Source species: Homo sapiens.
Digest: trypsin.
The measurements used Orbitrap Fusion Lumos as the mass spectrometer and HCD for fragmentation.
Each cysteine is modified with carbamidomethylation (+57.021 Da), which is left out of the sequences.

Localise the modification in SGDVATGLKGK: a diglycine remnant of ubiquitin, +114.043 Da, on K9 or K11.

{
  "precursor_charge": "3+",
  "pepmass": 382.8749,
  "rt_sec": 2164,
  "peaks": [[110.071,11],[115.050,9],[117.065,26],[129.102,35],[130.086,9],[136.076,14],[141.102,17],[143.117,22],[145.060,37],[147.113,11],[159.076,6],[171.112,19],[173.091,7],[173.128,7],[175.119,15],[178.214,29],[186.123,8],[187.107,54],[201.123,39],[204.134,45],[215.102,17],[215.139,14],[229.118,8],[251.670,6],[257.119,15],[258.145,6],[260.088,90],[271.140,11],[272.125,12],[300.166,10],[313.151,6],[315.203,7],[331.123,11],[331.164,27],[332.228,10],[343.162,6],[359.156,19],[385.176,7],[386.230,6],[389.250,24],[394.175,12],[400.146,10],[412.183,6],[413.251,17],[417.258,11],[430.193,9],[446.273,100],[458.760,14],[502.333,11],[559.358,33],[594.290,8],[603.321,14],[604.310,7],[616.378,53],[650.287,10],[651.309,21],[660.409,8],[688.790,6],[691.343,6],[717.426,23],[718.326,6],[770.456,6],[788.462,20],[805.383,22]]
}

The modification lies on K9, hence SGDVATGLK(gg)GK. Looking at y1 at 147.113 and y2 at 204.134, the match is with K9, not with K11.

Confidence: high
Ions assigned: a2 117.065, y1-H2O 129.102, y1-NH3 130.086, int(VA-CO) 143.117, b2 145.060, y1 147.113, int(TG) 159.076, int(VA) 171.112, int(AT) 173.091, y2-H2O 186.123, y2-NH3 187.107, y2 204.134, int(DV) 215.102, b3 260.088, int(GDV) 272.125, int(K(gg)G) 300.166, a4 331.164, int(GDVA) 343.162, b4 359.156, b5-H2O 412.183, int(GLK(gg)) 413.251, b5 430.193, y3 446.273, y4 559.358, y5 616.378, y6 717.426, y7-H2O 770.456, y7 788.462